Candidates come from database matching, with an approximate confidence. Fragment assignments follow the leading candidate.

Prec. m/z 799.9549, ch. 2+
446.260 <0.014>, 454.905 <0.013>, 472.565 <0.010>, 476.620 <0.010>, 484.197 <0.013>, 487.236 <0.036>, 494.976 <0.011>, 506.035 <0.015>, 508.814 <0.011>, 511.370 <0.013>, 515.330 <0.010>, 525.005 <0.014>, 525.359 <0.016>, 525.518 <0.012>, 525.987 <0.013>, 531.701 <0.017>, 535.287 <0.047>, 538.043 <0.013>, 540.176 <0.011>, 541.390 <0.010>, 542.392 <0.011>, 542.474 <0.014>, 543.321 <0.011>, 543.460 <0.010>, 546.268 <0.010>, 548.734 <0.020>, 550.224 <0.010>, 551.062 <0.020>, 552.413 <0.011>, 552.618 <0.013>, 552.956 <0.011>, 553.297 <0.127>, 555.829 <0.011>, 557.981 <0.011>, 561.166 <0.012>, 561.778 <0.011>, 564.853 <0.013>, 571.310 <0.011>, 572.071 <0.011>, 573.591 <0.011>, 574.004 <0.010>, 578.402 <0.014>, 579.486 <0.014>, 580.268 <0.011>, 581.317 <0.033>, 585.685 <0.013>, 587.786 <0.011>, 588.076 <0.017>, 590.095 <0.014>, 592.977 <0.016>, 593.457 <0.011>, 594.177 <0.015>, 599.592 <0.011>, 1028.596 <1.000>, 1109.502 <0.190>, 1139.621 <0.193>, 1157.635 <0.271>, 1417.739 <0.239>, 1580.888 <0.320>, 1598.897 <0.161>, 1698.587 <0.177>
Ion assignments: 446.260 (y4), 553.297 (b5-H2O), 571.310 (b5), 1028.596 (y10), 1139.621 (y11-H2O), 1157.635 (y11), 1598.897 (precursor)
Candidate peptides:
1) EALKEPVSSIVDAIK [0.60]
Precursor neutral mass: 1597.895 Da

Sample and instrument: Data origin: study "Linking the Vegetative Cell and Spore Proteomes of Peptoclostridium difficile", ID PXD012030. The specimen is from Clostridioides difficile 630. The study compares the proteomes of Peptoclostridium difficile vegetative cells and spores. 15N-labelled vegetative cells are mixed with unlabelled spores for relative quantification of proteins shared or specific to each cell form. Digestion: trypsin.